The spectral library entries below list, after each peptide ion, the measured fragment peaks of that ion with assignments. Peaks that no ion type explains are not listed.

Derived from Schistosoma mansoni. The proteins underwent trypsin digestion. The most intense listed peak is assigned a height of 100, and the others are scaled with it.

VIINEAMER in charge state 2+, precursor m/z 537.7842
86.097 85 imm(L/I)
104.053 1 imm(M)
158.092 1 y1-NH3
175.119 13 y1
185.165 61 a2
213.160 27 b2
216.097 1 NE-CO internal
228.134 4 IN internal
244.093 4 NE internal
287.136 1 y2-NH3
304.162 1 y2
315.130 3 NEA internal
357.177 3 INE internal
418.175 3 y3-NH3
428.214 1 INEA internal
435.201 6 y3
506.240 20 y4
617.272 1 y5-H2O
635.282 17 y5
732.298 7 y6-NH3
749.325 59 y6
845.382 6 y7-NH3
862.409 100 y7
975.489 7 y8
P(correct): 99%

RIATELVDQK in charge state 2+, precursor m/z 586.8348
84.045 28 imm(E-H2O)
84.081 54 imm(K-NH3)
86.097 93 imm(L/I)
88.039 7 imm(D)
101.071 19 imm(Q)
102.055 12 imm(E)
129.102 81 y1-H2O
130.086 35 y1-NH3
147.113 53 y1
257.160 28 y2-H2O
258.144 66 y2-NH3
275.174 17 y2
390.198 11 y3
554.297 7 b5-NH3
571.319 50 b5
578.325 9 precursor-NH3(2+)
656.409 12 a6
684.402 50 b6
755.477 36 a7
783.473 22 b7
881.471 15 b8-NH3
898.499 100 b8
1026.558 9 b9
P(correct): 99%